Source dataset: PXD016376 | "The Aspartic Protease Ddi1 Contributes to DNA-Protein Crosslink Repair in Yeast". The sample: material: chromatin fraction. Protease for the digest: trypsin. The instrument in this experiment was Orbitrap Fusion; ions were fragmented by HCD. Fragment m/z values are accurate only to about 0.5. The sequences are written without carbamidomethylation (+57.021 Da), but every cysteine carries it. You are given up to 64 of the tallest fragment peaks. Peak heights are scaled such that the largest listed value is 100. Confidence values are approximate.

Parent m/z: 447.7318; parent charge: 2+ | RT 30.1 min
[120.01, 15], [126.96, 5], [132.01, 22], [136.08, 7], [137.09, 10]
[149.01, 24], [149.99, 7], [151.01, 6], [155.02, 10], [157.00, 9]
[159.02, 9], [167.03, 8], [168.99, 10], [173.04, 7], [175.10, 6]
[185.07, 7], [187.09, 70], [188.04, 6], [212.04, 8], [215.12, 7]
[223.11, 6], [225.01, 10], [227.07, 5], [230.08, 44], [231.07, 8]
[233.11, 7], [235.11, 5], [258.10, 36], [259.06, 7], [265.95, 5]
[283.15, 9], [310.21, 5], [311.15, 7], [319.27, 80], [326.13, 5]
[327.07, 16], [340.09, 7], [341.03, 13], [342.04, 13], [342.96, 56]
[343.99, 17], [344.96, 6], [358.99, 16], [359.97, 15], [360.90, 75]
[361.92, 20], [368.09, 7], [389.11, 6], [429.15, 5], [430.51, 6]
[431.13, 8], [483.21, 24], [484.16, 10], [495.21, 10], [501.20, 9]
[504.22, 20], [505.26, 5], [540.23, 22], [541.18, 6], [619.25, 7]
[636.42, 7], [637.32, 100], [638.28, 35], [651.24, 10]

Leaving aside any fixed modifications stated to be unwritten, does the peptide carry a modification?
Yes, a heavy SILAC label on K9.

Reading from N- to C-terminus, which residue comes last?
That is lysine (K).

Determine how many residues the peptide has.
Residue count: 9.

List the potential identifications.
1. AWPGGVGDK(+8.01)	0.99

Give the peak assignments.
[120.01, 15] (?), [126.96, 5] (?), [132.01, 22] (?), [136.08, 7] (?), [137.09, 10] (y1-H2O)
[149.01, 24] (?), [149.99, 7] (?), [151.01, 6] (?), [155.02, 10] (y1), [157.00, 9] (?)
[159.02, 9] (immonium W), [167.03, 8] (?), [168.99, 10] (?), [173.04, 7] (?), [175.10, 6] (?)
[185.07, 7] (?), [187.09, 70] (?), [188.04, 6] (?), [212.04, 8] (?), [215.12, 7] (?)
[223.11, 6] (?), [225.01, 10] (?), [227.07, 5] (?), [230.08, 44] (a2), [231.07, 8] (?)
[233.11, 7] (?), [235.11, 5] (?), [258.10, 36] (b2), [259.06, 7] (?), [265.95, 5] (?)
[283.15, 9] (?), [310.21, 5] (?), [311.15, 7] (?), [319.27, 80] (y7++), [326.13, 5] (?)
[327.07, 16] (y3 or a3), [340.09, 7] (?), [341.03, 13] (?), [342.04, 13] (?), [342.96, 56] (?)
[343.99, 17] (?), [344.96, 6] (?), [358.99, 16] (?), [359.97, 15] (?), [360.90, 75] (?)
[361.92, 20] (?), [368.09, 7] (?), [389.11, 6] (?), [429.15, 5] (?), [430.51, 6] (?)
[431.13, 8] (?), [483.21, 24] (y5), [484.16, 10] (y5 iso1), [495.21, 10] (?), [501.20, 9] (?)
[504.22, 20] (?), [505.26, 5] (?), [540.23, 22] (y6), [541.18, 6] (y6 iso1), [619.25, 7] (y7-H2O)
[636.42, 7] (?), [637.32, 100] (y7), [638.28, 35] (y7 iso1), [651.24, 10] (?)

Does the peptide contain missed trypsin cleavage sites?
No site was missed.

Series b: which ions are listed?
b2.

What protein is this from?
Branched-chain-amino-acid aminotransferase, mitochondrial (BAT1, P38891), residues 210 to 218.

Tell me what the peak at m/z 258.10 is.
The peak at m/z 258.10 belongs to b2, i.e. the first 2 residues (AW), charge 1+.